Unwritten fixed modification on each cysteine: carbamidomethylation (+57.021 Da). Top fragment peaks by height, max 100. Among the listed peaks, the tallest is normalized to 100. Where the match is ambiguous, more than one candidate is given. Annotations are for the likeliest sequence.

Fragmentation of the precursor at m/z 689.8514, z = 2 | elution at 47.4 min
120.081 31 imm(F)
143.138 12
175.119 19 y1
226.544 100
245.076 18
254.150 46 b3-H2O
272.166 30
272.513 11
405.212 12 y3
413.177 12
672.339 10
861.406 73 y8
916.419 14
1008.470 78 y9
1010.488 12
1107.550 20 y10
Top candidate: GTIVFGGQVDTER (confidence 0.90)
Modified residues: none; Elemental formula: C59H95N17O21; Precursor error: -0.4 ppm; Explained intensity: 56%; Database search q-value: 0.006; Protein: Aldehyde dehydrogenase (FOMPIDRAFT_1055749, S8F429); Protein positions: 313-325

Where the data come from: organism=Fomitopsis pinicola. enzyme=trypsin. The instrument used was Orbitrap Exploris 480.